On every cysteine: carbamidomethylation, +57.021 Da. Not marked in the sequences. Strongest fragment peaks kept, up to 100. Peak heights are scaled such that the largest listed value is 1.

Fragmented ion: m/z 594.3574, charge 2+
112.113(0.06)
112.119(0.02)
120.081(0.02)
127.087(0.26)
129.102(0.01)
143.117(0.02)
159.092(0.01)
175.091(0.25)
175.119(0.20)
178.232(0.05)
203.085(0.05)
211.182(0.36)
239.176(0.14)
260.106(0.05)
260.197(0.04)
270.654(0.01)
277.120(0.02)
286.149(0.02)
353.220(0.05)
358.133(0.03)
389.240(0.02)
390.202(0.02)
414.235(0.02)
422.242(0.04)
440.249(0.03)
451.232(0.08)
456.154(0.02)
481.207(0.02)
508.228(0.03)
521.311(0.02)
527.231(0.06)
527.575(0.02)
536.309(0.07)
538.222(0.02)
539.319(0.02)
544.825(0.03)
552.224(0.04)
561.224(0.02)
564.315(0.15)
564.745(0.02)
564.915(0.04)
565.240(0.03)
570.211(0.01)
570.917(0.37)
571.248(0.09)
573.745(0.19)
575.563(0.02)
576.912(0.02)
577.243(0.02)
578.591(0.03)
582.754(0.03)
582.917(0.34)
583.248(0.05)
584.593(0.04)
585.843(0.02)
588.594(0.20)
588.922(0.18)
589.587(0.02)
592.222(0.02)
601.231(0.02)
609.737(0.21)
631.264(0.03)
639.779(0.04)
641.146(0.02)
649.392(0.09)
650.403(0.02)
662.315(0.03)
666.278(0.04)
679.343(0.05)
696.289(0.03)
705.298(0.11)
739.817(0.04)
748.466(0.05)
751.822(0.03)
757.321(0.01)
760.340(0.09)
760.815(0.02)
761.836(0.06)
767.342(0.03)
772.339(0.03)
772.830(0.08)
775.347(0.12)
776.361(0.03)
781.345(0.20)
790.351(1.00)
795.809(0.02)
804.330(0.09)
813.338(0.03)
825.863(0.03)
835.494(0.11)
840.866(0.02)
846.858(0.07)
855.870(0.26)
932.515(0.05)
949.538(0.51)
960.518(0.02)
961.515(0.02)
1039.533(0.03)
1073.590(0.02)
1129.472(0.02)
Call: (+26.02)-VLNSVLFELK
Confidence: 0.70
Not ruled out: something else (0.30)
Neutral mass: 1186.700 Da
Interpreted peaks:
- 949.538: y8
- 211.182: a2
- 239.176: b2
- 835.494: y7
- 649.392: y5
- 536.309: y4
- 748.466: y6
- 932.515: y8-NH3
- 353.220: b3
- 260.197: y2
- 422.242: b4-H2O
- 440.249: b4
- 120.081: imm F
- 414.235: internal LNSV
- 521.311: b5-H2O
- 389.240: y3
- 585.843: parent-NH3^2+
- 390.202: internal LFE
- 539.319: b5
- 129.102: y1-H2O

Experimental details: Protein cleavage by trypsin. Fragmentation was carried out by HCD, with Orbitrap Fusion Lumos as the instrument.